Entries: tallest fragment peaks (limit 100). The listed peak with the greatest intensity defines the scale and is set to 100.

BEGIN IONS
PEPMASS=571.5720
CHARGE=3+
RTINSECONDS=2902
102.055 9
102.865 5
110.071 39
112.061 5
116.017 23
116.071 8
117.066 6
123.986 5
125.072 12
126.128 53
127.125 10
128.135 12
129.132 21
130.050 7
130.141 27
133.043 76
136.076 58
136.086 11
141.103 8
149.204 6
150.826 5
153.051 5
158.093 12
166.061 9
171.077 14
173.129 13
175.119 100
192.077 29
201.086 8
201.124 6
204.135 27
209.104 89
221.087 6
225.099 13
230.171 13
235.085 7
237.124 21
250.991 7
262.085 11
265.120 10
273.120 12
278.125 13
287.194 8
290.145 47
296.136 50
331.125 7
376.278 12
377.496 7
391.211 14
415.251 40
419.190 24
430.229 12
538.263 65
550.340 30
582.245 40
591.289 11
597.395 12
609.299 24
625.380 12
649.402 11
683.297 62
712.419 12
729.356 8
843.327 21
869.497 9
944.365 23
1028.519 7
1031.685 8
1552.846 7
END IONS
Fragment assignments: 102.055 imm. E; 110.071 imm. H; 133.043 imm. C(cam); 136.076 imm. Y; 158.093 y1-NH3; 173.129 internal SL-CO; 175.119 y1; 201.086 internal EA; 201.124 internal SL; 209.104 b2; 225.099 internal HS; 237.124 internal TY-CO; 262.085 internal C[+57.0215]T; 265.120 internal TY; 273.120 y2-NH3; 278.125 b3-H2O; 290.145 y2; 296.136 b3; 391.211 b4-H2O; 419.190 y3; 538.263 b5; 582.245 y4; 591.289 b6-H2O; 609.299 b6; 683.297 y5; 843.327 y6; 944.365 y7
What it could be:
* AHSLEAC[+57.0215]TC[+57.0215]TYEDR, 0.99
Modified residues: carbamidomethylation on C7 and carbamidomethylation on C9
Molecular formula: C68H105N21O27S2
Protein: Mucin-5B (MUC5B, Q9HC84)
Protein positions: 1253-1266

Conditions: Sample species: Homo sapiens. A parallel-group case-control clinical study asked how the transitions from chronic cigarette smoke exposure to early COPD are reflected in the induced sputum proteome. Age- and gender-matched current healthy smokers, current-smoker COPD patients, former smokers and never smokers were sampled. Cell-free sputum supernatants were quantified by isobaric (TMT) labelling, with matched sets multiplexed per run and acquired in two modes. Induced sputum cell-free supernatant, tryptic digest, TMT isobaric labelling of matched samples per set, LC-MS/MS on Q Exactive with fast and sensitive acquisition methods. Sample conditions: material: induced sputum supernatant. Fragmentation type: HCD.